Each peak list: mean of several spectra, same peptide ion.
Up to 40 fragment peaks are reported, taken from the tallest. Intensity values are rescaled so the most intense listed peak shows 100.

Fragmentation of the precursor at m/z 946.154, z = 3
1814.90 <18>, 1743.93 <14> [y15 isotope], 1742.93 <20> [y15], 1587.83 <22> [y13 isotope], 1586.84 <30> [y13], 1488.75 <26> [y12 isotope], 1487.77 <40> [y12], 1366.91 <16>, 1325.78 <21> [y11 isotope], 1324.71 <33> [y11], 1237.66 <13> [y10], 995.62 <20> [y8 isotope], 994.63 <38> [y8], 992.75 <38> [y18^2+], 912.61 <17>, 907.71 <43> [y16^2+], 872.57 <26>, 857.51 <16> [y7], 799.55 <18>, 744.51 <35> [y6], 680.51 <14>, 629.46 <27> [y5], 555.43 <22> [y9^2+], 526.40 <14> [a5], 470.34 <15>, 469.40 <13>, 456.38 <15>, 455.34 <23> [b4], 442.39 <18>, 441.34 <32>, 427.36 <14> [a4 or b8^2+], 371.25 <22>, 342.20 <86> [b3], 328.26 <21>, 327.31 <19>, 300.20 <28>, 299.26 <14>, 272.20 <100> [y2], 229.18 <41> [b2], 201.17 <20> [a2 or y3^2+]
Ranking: {"LDILVNNAAVAGVVYSQDHLDDLEPR": "99%"}
Modified residues: none | Elemental formula: C124H198N34O42 | Monoisotopic mass: 2835.4403 Da | Bonds covered: 16 of 25 | Stretches of unproven order: L1-D2, V5-A8, A9-V10, G12-V13, D22-E24, P25-R26

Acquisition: Species: Zea mays. The spectra were recorded with HCD fragmentation. MS2 resolution: low (0.5 m/z tolerance).